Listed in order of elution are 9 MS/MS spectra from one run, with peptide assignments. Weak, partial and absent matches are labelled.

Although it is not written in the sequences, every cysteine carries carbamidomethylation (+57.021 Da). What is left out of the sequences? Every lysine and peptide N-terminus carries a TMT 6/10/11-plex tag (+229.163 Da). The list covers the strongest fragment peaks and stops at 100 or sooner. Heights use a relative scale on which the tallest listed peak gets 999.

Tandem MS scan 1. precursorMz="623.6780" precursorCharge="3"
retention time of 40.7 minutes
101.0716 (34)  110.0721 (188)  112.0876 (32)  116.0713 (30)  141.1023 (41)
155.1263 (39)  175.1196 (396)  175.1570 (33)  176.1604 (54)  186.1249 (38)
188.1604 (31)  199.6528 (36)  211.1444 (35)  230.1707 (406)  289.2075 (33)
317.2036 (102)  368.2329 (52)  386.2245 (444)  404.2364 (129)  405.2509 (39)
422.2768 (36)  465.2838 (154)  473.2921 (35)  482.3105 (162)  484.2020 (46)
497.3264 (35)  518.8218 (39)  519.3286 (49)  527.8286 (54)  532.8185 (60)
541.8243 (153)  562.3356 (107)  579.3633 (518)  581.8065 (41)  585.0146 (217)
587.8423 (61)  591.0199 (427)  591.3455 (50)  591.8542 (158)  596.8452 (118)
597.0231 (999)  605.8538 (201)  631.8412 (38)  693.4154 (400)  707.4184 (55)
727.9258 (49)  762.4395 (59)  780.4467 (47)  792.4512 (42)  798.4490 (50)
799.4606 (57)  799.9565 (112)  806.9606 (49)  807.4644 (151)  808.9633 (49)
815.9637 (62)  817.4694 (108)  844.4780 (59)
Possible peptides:
1. SS[Phospho]PSKHQPPPIR (0.98)
Precursor mass error: +2.5 ppm; Protein match: Dihydropyrimidinase-related protein 1 (Crmp1, P97427); Location: 521-532; Stretches of unproven order: P3-K5, P9-I11
Peak assignments: 175.1196 y1 | 482.3105 y4 | 579.3633 y5 | 707.4184 y6 | 844.4780 y7 | 693.4154 y10 2+ | 317.2036 b1 | 484.2020 b2 | 581.8065 b6 2+ | 368.2329 y3-NH3 | 465.2838 y4-NH3 | 562.3356 y5-NH3 | 727.9258 y11-H3PO4 2+ | 386.2245 b2-H3PO4 | 532.8185 b6-H3PO4 2+ | 596.8452 b7-H3PO4 2+ | 289.2075 a1 | 591.0199 parent-H3PO4 3+ | 211.1444 internal PI | 405.2509 internal PPPI | 807.4644 internal PSKHQ | 101.0716 immonium Q | 110.0721 immonium H | 112.0876 immonium R-NH3 | 230.1707 tag ion

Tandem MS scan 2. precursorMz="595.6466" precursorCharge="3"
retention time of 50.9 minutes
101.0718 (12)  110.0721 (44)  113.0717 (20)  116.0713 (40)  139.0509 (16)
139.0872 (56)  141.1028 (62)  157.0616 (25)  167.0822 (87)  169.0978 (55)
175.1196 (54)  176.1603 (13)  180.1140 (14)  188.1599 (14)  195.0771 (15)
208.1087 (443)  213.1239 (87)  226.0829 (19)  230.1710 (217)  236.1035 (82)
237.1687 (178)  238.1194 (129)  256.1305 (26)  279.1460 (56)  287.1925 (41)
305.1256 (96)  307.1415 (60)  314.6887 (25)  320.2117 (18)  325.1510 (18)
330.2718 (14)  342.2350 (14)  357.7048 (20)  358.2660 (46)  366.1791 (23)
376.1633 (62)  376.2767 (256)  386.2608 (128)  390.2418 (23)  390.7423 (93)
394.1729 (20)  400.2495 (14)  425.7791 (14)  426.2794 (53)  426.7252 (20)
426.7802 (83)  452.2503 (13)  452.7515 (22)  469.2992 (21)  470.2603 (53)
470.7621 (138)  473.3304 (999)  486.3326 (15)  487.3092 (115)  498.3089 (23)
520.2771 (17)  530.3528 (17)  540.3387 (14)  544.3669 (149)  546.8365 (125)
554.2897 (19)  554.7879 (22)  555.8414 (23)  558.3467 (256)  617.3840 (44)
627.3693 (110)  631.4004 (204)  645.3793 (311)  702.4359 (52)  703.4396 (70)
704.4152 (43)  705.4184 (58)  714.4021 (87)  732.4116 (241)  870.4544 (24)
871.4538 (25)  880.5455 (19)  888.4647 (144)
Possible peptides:
1. GVTASSSS[Phospho]PASAPK (0.80)
2. GVTASSS[Phospho]SPASAPK (0.15)
The fragments leave the site open.
Protein match: Neural cell adhesion molecule 1 (Ncam1, P13595); Location: 880-893
Peak assignments for the first candidate: 376.2767 y1 | 473.3304 y2 | 237.1687 y2 2+ | 544.3669 y3 | 631.4004 y4 | 702.4359 y5 | 400.2495 y6 2+ | 287.1925 b1 | 386.2608 b2 | 487.3092 b3 | 558.3467 b4 | 645.3793 b5 | 732.4116 b6 | 469.2992 b3-H2O | 540.3387 b4-H2O | 627.3693 b5-H2O | 714.4021 b6-H2O | 888.4647 b8-H3PO4 | 358.2660 a2 | 530.3528 a4 | 617.3840 a5 | 704.4152 a6 | 141.1028 internal PA-CO | 169.0978 internal PA | 238.1194 internal PAS-H2O | 256.1305 internal PAS | 230.1710 tag ion

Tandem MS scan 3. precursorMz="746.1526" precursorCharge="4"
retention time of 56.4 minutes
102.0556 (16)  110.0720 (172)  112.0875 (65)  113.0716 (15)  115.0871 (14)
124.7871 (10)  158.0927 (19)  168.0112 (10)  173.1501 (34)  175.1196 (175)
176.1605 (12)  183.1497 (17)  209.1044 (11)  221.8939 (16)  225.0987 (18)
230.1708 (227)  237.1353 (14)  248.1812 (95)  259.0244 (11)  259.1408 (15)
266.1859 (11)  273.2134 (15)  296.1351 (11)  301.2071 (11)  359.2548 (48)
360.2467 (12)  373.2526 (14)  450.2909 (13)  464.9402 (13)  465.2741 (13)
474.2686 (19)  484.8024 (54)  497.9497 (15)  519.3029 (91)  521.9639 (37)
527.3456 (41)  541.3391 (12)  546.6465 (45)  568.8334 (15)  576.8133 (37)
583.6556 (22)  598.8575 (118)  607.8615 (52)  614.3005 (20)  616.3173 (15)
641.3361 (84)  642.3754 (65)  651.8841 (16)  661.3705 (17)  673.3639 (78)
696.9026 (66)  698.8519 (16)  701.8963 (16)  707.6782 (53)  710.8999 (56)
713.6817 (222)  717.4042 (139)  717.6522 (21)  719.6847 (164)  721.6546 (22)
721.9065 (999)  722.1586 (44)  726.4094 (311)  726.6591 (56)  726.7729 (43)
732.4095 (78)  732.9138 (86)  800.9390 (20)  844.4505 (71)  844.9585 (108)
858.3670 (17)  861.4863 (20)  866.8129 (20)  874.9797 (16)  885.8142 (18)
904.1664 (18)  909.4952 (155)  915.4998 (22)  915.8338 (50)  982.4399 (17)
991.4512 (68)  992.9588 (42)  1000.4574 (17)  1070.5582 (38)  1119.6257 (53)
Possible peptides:
1. GTKPGS[Phospho]LDSHAAGQPLPRPSVSQR (0.90)
2. GT[Phospho]KPGSLDSHAAGQPLPRPSVSQR (0.05)
The fragments leave the site open.
Precursor mass error: +5.5 ppm; Stretches of unproven order: G1-K3, P4-G5, S6-D8, G13-Q14, P15-R18, P19-Q23
Peak assignments for the first candidate: 175.1196 y1 | 673.3639 y6 | 568.8334 y10 2+ | 661.3705 y12 2+ | 732.4095 y14 2+ | 800.9390 y15 2+ | 844.4505 y16 2+ | 373.2526 b3 2+ | 450.2909 b5 2+ | 158.0927 y1-NH3 | 909.4952 y8-NH3 | 1119.6257 y10-NH3 | 484.8024 b6-H3PO4 2+ | 541.3391 b7-H3PO4 2+ | 598.8575 b8-H3PO4 2+ | 642.3754 b9-H3PO4 2+ | 710.8999 b10-H3PO4 2+ | 360.2467 a2 | 721.6546 parent-H3PO4 4+ | 296.1351 internal SHA | 110.0720 immonium H | 112.0875 immonium R-NH3 | 230.1708 tag ion | 732.9138 y14 2+ isotope | 844.9585 y16 2+ isotope

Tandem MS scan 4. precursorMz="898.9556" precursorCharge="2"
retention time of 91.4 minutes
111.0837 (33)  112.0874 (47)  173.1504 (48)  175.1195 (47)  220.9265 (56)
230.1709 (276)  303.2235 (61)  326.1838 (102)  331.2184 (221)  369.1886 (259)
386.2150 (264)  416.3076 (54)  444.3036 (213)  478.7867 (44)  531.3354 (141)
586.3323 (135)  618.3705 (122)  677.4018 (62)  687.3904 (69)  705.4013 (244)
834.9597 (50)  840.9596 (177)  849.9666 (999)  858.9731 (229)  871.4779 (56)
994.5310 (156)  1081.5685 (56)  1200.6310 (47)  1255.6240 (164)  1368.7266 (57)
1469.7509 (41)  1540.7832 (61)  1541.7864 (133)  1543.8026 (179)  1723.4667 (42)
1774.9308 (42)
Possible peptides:
1. TISSSPS[Phospho]IESLPGGR (0.95)
Precursor mass error: +2.6 ppm; Protein match: TBC1 domain family member 5 (Tbc1d5, Q80XQ2); Location: 559-573; Stretches of unproven order: P6-E9, S10-L11, P12-G14
Peak assignments: 175.1195 y1 | 386.2150 y4 | 586.3323 y6 | 331.2184 b1 | 444.3036 b2 | 531.3354 b3 | 618.3705 b4 | 705.4013 b5 | 369.1886 y4-NH3 | 994.5310 y10-H3PO4 | 1081.5685 y11-H3PO4 | 1255.6240 y13-H3PO4 | 1368.7266 y14-H3PO4 | 687.3904 b5-H2O | 871.4779 b7-H3PO4 | 1200.6310 b10-H3PO4 | 303.2235 a1 | 416.3076 a2 | 677.4018 a5 | 849.9666 parent-H3PO4 2+ | 112.0874 immonium R-NH3 | 230.1709 tag ion

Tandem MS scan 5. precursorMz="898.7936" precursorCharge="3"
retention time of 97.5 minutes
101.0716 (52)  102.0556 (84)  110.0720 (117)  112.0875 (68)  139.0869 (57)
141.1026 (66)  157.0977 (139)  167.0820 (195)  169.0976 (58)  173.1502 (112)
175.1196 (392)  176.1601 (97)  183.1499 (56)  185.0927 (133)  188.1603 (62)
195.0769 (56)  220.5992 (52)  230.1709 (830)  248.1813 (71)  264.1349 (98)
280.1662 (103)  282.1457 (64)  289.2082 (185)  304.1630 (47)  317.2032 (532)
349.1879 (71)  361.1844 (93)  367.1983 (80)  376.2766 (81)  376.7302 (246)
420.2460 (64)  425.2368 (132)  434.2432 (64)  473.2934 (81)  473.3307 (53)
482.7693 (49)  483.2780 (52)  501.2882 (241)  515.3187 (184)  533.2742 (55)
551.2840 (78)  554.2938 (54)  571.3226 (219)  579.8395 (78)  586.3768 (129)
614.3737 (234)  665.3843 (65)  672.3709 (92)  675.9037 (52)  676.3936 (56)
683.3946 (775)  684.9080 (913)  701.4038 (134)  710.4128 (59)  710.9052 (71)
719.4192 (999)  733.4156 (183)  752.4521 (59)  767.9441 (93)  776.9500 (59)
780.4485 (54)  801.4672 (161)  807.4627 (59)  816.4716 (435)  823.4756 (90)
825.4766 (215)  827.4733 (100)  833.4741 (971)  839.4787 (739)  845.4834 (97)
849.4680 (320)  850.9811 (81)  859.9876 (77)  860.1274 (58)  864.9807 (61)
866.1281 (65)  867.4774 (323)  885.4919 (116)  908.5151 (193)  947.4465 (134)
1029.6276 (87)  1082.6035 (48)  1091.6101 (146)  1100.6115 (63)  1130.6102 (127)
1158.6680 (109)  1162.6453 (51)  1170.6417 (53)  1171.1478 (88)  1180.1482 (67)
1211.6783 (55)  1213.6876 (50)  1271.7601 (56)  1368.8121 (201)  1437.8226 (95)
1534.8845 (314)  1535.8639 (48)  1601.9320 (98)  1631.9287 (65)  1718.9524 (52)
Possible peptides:
1. SPSLS[Phospho]PSPPS[Phospho]PIEKTPLGER (0.95)
2. SPSLSPS[Phospho]PPS[Phospho]PIEKTPLGER (0.05)
The fragments leave the site open.
Precursor mass error: +3.9 ppm; Protein match: Microtubule-associated protein 1B (Map1b, P14873); Location: 1251-1270; Stretches of unproven order: P2-S3, S5-S10, P16-L17
Peak assignments for the first candidate: 175.1196 y1 | 304.1630 y2 | 361.1844 y3 | 571.3226 y5 | 672.3709 y6 | 1029.6276 y7 | 515.3187 y7 2+ | 1158.6680 y8 | 579.8395 y8 2+ | 1271.7601 y9 | 1368.8121 y10 | 684.9080 y10 2+ | 317.2032 b1 | 501.2882 b3 | 614.3737 b4 | 554.2938 y5-NH3 | 675.9037 y10-H2O 2+ | 676.3936 y10-NH3 2+ | 1437.8226 y11-H3PO4 | 719.4192 y11-H3PO4 2+ | 1534.8845 y12-H3PO4 | 767.9441 y12-H3PO4 2+ | 1631.9287 y13-H3PO4 | 816.4716 y13-H3PO4 2+ | 859.9876 y14-H3PO4 2+ | 908.5151 y15-H3PO4 2+ | 483.2780 b3-H2O | 683.3946 b5-H3PO4 | 780.4485 b6-H3PO4 | 867.4774 b7-H3PO4 | 947.4465 b7-H2O | 289.2082 a1 | 473.2934 a3 | 586.3768 a4 | 866.1281 parent-H3PO4 3+ | 157.0977 internal PS-CO | 167.0820 internal PS-H2O | 185.0927 internal PS | 264.1349 internal PSP-H2O | 282.1457 internal PSP | 102.0556 immonium E | 112.0875 immonium R-NH3 | 230.1709 tag ion

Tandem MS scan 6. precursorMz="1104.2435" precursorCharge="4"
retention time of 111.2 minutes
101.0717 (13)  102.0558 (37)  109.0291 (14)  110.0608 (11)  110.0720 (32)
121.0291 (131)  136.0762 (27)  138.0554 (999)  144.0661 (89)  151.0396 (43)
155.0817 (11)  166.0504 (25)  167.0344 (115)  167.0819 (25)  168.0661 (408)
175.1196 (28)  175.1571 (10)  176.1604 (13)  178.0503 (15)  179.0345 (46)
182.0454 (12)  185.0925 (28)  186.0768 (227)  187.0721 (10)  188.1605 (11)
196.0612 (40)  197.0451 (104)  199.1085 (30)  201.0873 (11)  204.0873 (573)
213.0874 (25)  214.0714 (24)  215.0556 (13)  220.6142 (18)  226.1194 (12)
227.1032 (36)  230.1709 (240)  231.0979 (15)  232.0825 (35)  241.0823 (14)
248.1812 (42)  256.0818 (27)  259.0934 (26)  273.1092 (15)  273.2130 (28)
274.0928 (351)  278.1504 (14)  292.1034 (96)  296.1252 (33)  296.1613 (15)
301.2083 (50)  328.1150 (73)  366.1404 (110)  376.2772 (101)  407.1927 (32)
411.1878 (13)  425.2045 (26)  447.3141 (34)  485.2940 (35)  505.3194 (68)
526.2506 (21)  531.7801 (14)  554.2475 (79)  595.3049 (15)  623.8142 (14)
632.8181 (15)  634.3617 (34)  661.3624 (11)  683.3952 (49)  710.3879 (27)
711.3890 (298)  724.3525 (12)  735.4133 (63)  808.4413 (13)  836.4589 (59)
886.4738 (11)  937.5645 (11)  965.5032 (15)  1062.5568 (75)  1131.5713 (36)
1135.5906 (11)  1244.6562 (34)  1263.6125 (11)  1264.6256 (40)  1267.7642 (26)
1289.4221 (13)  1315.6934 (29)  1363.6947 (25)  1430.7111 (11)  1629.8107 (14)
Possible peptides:
1. APSPEPPTEEVAAETNST[Phospho]PDDLEAQDALS[Phospho]PETTEEK (0.55)
2. APSPEPPTEEVAAETNS[Phospho]TPDDLEAQDALS[Phospho]PETTEEK (0.20)
3. APSPEPPTEEVAAET[Phospho]NSTPDDLEAQDALS[Phospho]PETTEEK (0.15)
The fragments leave the site open.
Protein match: NCK-interacting protein with SH3 domain (Nckipsd, Q9ESJ4); Location: 258-293
Peak assignments for the first candidate: 376.2772 y1 | 505.3194 y2 | 634.3617 y3 | 735.4133 y4 | 836.4589 y5 | 965.5032 y6 | 1062.5568 y7 | 531.7801 y7 2+ | 301.2083 b1 | 485.2940 b3 | 711.3890 b5 | 808.4413 b6 | 1135.5906 b9 | 1264.6256 b10 | 1363.6947 b11 | 1131.5713 y8-H3PO4 | 1244.6562 y9-H3PO4 | 1315.6934 y10-H3PO4 | 1430.7111 y11-H3PO4 | 1629.8107 y13-H3PO4 | 273.2130 a1 | 683.3952 a5 | 101.0717 immonium Q | 102.0558 immonium E | 230.1709 tag ion

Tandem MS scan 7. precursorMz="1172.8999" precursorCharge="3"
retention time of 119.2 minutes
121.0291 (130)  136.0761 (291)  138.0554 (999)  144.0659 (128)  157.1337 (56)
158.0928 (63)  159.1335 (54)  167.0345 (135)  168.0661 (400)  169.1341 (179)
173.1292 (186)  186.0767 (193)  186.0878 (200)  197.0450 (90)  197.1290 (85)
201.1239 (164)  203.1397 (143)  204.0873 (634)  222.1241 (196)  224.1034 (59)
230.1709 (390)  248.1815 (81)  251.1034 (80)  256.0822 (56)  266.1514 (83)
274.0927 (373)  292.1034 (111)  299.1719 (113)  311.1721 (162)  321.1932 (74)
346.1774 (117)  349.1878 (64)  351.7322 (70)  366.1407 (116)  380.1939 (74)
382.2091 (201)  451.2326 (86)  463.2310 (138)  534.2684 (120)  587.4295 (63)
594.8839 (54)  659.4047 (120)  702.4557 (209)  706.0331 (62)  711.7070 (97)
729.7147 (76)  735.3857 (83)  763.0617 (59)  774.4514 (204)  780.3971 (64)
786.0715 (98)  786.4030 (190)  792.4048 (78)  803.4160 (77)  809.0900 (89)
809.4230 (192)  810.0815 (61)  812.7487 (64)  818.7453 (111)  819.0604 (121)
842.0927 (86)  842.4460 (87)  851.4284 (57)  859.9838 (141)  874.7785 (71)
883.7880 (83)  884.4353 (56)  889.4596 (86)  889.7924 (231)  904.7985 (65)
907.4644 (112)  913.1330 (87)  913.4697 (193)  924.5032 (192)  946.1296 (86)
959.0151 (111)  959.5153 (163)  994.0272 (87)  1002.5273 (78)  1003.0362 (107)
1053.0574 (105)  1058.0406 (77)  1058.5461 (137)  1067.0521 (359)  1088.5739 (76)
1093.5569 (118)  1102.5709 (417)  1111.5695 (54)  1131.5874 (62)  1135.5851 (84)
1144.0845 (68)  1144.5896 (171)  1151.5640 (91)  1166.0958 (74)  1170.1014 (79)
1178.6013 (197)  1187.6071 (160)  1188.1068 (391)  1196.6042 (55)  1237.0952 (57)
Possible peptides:
1. KDKEETEGNES[Phospho]SEATS[Phospho]PVNAIYSLA (0.60)
2. KDKEETEGNESS[Phospho]EATS[Phospho]PVNAIYSLA (0.10)
3. KDKEETEGNES[Phospho]SEATSPVNAIYS[Phospho]LA (0.10)
4. KDKEETEGNES[Phospho]SEAT[Phospho]SPVNAIYSLA (0.05)
The fragments leave the site open.
Protein match: Neurofascin (Nfasc, Q810U3); Location: 1216-1240
Peak assignments for the first candidate: 203.1397 y2 | 587.4295 b1 | 702.4557 b2 | 351.7322 b2 2+ | 594.8839 b4 2+ | 659.4047 b5 2+ | 774.4514 b7 2+ | 859.9838 b9 2+ | 924.5032 b10 2+ | 1151.5640 b14 2+ | 959.0151 b11-H3PO4 2+ | 1002.5273 b12-H3PO4 2+ | 1067.0521 b13-H3PO4 2+ | 1102.5709 b14-H3PO4 2+ | 136.0761 immonium Y | 230.1709 tag ion | 959.5153 b11-H3PO4 2+ isotope | 1003.0362 b12-H3PO4 2+ isotope

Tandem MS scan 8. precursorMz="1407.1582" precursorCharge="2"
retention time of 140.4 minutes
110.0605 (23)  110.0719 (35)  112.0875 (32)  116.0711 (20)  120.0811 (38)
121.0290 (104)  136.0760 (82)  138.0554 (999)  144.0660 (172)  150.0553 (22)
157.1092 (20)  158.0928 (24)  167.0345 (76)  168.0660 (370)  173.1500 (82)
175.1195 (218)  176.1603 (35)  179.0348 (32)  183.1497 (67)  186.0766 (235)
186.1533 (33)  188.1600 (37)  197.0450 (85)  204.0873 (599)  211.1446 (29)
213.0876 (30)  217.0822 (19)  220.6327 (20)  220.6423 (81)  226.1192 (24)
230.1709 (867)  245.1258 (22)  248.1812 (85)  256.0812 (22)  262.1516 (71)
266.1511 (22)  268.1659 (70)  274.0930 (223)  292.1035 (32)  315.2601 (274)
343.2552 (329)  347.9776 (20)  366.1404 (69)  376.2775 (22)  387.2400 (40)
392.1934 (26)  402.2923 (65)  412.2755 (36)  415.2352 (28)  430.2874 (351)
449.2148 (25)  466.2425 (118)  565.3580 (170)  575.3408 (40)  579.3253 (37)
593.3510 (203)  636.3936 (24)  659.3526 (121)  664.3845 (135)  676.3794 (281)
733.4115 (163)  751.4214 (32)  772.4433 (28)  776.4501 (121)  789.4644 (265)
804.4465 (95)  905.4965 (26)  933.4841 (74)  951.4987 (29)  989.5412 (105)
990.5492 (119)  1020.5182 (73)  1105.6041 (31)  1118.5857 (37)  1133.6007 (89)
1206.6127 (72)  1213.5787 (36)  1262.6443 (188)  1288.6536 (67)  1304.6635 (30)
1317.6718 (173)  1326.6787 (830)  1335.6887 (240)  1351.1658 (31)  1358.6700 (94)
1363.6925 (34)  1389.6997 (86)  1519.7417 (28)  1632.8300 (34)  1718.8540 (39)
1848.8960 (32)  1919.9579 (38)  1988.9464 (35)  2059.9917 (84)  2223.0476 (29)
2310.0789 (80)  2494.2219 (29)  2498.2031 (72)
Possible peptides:
1. LSYASAES[Phospho]LETM[Oxidation]SEAELPLGFSR (0.90)
2. LSYAS[Phospho]AESLETM[Oxidation]SEAELPLGFSR (0.05)
The fragments leave the site open.
Precursor mass error: -2.2 ppm; Protein match: SRC kinase signaling inhibitor 1 (Srcin1, Q9QWI6); Location: 204-226; Stretches of unproven order: A6-E7, S8-S13, A15-E16, G20-F21
Peak assignments for the first candidate: 175.1195 y1 | 262.1516 y2 | 466.2425 y4 | 579.3253 y5 | 676.3794 y6 | 789.4644 y7 | 989.5412 y9 | 1118.5857 y10 | 343.2552 b1 | 430.2874 b2 | 593.3510 b3 | 664.3845 b4 | 751.4214 b5 | 951.4987 b7 | 157.1092 y1-H2O | 158.0928 y1-NH3 | 245.1258 y2-NH3 | 392.1934 y3-NH3 | 449.2148 y4-NH3 | 659.3526 y6-NH3 | 772.4433 y7-NH3 | 1288.6536 y12-CH4SO | 1389.6997 y13-CH4SO | 412.2755 b2-H2O | 575.3408 b3-H2O | 733.4115 b5-H2O | 804.4465 b6-H2O | 933.4841 b7-H2O | 1020.5182 b8-H3PO4 | 1133.6007 b9-H3PO4 | 1213.5787 b9-H2O | 1262.6443 b10-H3PO4 | 1363.6925 b11-H3PO4 | 315.2601 a1 | 402.2923 a2 | 565.3580 a3 | 636.3936 a4 | 268.1659 internal PLG | 415.2352 internal PLGF | 112.0875 immonium R-NH3 | 120.0811 immonium F | 136.0760 immonium Y | 230.1709 tag ion | 990.5492 y9 isotope

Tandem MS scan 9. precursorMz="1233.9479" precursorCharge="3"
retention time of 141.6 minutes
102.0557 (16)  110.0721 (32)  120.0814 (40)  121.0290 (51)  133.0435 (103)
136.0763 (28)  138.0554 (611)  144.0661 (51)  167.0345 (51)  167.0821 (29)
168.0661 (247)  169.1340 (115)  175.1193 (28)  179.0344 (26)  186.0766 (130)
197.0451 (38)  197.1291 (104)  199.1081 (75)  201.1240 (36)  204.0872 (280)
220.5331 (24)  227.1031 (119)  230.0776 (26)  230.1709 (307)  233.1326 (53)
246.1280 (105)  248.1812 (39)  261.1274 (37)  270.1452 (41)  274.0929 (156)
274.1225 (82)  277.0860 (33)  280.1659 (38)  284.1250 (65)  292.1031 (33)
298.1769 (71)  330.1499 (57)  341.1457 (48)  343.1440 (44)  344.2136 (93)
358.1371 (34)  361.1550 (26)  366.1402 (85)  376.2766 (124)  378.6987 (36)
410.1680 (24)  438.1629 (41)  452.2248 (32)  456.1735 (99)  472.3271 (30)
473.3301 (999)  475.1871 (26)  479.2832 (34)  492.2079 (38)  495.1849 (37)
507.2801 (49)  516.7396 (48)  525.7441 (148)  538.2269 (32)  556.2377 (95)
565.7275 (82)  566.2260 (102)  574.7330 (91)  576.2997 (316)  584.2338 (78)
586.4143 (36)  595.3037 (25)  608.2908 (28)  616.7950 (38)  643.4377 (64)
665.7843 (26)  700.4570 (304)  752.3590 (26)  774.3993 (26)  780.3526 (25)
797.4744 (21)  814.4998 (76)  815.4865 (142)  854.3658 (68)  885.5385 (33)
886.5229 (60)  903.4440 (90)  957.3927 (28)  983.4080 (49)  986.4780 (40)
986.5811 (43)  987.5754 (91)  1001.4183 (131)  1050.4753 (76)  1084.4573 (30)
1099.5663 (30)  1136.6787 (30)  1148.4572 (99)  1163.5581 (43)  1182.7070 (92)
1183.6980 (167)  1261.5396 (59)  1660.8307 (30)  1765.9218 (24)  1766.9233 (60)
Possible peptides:
1. NYS[Phospho]PTEM[Oxidation]ICISSLLPEGGDGAPVTANGGLPK (0.99)
Precursor mass error: +6.5 ppm; Protein match: P-selectin glycoprotein ligand 1 (Selplg, Q62170); Location: 343-373; Stretches of unproven order: S3-E6, C9-L14, P15-A21, P22-V23
Peak assignments: 376.2766 y1 | 473.3301 y2 | 586.4143 y3 | 643.4377 y4 | 700.4570 y5 | 814.4998 y6 | 885.5385 y7 | 986.5811 y8 | 1182.7070 y10 | 1765.9218 y17 | 344.2136 b1 | 507.2801 b2 | 1001.4183 b6 | 1148.4572 b7 | 1261.5396 b8 | 797.4744 y6-NH3 | 576.2997 b3-H3PO4 | 774.3993 b5-H3PO4 | 854.3658 b5-H2O | 903.4440 b6-H3PO4 | 983.4080 b6-H2O | 1050.4753 b7-H3PO4 | 1084.4573 b7-CH4SO | 1163.5581 b8-H3PO4 | 479.2832 a2 | 230.0776 internal GGD | 280.1659 internal PVT-H2O | 284.1250 internal PEG | 298.1769 internal PVT | 341.1457 internal PEGG | 343.1440 internal CIS-H2O | 361.1550 internal CIS | 456.1735 internal PEGGD | 475.1871 internal PTEM[Oxidation] | 102.0557 immonium E | 133.0435 immonium C(cam) | 136.0763 immonium Y | 230.1709 tag ion

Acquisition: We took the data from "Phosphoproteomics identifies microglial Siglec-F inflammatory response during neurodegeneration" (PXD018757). Species sampled: Mus musculus. Urea lysis, trypsin digestion, TMT 6/10-plex labelling, pTyr IP plus IMAC, pSer/pThr motif IP, high-pH fractionation, Fe-NTA; nanoLC-MS/MS on Q Exactive Plus/HF-X Orbitrap, HCD. The sample: method: TMT labelled, phosphopeptide enrichment, LC-MS/MS. The proteins underwent trypsin digestion. Dissociation method: HCD.